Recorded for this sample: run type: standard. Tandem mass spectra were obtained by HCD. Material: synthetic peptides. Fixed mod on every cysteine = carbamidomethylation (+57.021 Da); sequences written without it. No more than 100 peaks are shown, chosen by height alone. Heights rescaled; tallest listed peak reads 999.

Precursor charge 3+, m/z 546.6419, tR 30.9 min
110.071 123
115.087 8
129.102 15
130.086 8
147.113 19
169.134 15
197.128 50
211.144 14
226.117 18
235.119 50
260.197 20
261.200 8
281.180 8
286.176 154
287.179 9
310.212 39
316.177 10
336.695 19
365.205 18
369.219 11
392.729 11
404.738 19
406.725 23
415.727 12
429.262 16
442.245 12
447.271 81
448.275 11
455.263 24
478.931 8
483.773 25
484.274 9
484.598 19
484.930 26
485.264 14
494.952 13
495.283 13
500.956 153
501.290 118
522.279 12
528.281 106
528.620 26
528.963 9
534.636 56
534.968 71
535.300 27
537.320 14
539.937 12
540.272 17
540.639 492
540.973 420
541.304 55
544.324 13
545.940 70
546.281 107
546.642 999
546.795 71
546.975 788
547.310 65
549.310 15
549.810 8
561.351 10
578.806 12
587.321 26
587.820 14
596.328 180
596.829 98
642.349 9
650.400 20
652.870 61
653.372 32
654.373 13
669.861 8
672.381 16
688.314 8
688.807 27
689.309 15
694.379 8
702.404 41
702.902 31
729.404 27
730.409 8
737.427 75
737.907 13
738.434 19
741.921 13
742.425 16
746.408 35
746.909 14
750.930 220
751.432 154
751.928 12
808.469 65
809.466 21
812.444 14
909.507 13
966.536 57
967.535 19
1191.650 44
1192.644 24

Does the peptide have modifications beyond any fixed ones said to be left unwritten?
No, none.

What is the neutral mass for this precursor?
Taking the proton mass 1.00728 off the m/z and then multiplying by 3 gives 1636.904 Da.

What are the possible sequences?
HPVIPQGTASLRFSK (near certain, 99%)

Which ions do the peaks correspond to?
546.64  parent+++
546.98  parent+++ isotope
540.64  parent-H2O+++
540.97  parent-H2O+++ isotope
750.93  y(14)++
596.33  y(11)++
751.43  y(14)++ isotope
500.96  y(14)+++
110.07  Imm-H
501.29  y(14)+++ isotope
596.83  y(11)++ isotope
447.27  b(4)
737.43  y(6)
547.31  parent+++ 2nd isotope
808.47  y(7)
652.87  y(12)++
966.54  y(9)
541.30  parent-H2O+++ 2nd isotope
235.12  b(2)
197.13  PV internal
1191.65  y(11)
702.40  y(13)++
310.21  PVI internal
746.41  b(14)++
653.37  y(12)++ isotope
702.90  y(13)++ isotope
729.40  b(7)
587.32  y(11)-H2O++
483.77  y(9)++
455.26  y(8)++
1192.64  y(11) isotope
406.73  b(8)-H2O++
809.47  y(7) isotope
650.40  y(5)
336.70  b(6)++
404.74  y(7)++
738.43  y(6) isotope
147.11  y(1)
967.54  y(9) isotope
365.21  b(7)++
226.12  PQ internal
742.43  y(14)-H2O++ isotope
429.26  b(4)-H2O
672.38  b(6)
169.13  PV-CO internal
129.10  y(1)-H2O
746.91  b(14)++ isotope
812.44  b(8)-H2O
587.82  y(11)-H2O++ isotope
211.14  IP internal
741.92  y(14)-H2O++
909.51  y(8)
544.32  b(5)
751.93  y(14)++ 2nd isotope
415.73  b(8)++
442.25  b(9)-H2O++
369.22  y(6)++
448.28  b(4) isotope
316.18  b(3)-H2O
484.27  y(9)++ isotope
730.41  b(7) isotope
130.09  y(1)-NH3
694.38  b(13)-NH3++